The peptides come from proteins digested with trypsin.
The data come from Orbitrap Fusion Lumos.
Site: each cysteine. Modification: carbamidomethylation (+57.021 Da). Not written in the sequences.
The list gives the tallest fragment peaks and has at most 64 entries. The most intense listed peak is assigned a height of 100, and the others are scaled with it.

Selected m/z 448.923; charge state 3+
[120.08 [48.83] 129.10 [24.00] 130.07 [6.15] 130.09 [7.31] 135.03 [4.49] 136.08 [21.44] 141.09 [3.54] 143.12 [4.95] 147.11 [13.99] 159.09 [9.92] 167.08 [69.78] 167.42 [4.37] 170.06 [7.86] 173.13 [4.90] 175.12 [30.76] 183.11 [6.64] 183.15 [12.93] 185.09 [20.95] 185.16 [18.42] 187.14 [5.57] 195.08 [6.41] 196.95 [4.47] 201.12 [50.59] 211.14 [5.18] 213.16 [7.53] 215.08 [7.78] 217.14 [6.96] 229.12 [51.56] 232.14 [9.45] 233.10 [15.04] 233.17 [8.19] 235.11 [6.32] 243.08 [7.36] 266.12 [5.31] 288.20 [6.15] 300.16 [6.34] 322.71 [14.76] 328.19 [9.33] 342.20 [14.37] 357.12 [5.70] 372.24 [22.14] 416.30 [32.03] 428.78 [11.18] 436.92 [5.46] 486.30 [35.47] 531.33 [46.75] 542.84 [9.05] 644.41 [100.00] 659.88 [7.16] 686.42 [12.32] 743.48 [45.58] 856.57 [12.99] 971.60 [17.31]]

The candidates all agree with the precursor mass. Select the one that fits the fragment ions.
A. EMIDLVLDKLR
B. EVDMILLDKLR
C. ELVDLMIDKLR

Pick A, EMIDLVLDKLR. The number of matched b and y ions is 13 for A, 7 for B and 7 for C.

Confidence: 0.99
Ions assigned: y5 at 644.41; internal ID at 229.12; internal ID-CO at 201.12; y4 at 531.33; y6 at 743.48; y8²⁺ at 486.30; y3 at 416.30; y1 at 175.12; y6²⁺ at 372.24; internal LV-CO at 185.16; y8 at 971.60; a2 at 233.10; y5²⁺ at 322.71; internal IDL at 342.20; y7 at 856.57; y7²⁺ at 428.78; internal DLV at 328.19; y9²⁺ at 542.84; internal LV at 213.16; b2-H2O at 243.08; y2 at 288.20